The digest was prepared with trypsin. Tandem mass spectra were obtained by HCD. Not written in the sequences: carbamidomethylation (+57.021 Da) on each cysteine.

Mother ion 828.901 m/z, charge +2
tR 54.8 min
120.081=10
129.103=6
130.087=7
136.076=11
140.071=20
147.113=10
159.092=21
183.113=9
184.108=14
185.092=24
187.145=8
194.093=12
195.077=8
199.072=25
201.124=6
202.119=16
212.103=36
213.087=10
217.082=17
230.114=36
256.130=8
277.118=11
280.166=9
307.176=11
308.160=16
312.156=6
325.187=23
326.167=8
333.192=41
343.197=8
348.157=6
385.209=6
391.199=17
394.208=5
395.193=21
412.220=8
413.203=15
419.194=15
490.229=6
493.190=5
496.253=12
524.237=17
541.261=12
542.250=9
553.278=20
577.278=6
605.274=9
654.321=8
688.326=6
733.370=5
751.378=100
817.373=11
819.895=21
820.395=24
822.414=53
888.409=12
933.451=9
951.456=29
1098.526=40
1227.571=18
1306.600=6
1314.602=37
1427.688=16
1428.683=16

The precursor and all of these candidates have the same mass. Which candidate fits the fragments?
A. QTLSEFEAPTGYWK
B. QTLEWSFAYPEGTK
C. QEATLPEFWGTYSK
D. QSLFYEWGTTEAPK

Answer: A

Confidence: confident
Assignments:
147.11: y_1
333.19: y_2
496.25: y_3
553.28: y_4
654.32: y_5
751.38: y_6
822.41: y_7
951.46: y_8
1098.53: y_9
1227.57: y_10
1314.60: y_11
1427.69: y_12
230.11: b_2
343.20: b_3
129.10: y_1-18
130.09: y_1-17
733.37: y_6-18
933.45: y_8-18
212.10: b_2-18
213.09: b_2-17
325.19: b_3-18
326.17: b_3-17
412.22: b_4-18
413.20: b_4-17
541.26: b_5-18
542.25: b_5-17
688.33: b_6-18
817.37: b_7-18
888.41: b_8-18
1306.60: b_12-18
202.12: a_2
819.90: prec-18^2+
183.11: LS-18 internal
199.07: SE-18 internal
201.12: LS internal
217.08: SE internal
256.13: PTG internal
277.12: EF internal
348.16: FEA internal
419.19: PTGY internal
493.19: SEFE internal
605.27: PTGYW internal
120.08: immonium F
136.08: immonium Y
159.09: immonium W
820.40: prec-18^2+ 13C
1428.68: y_12 13C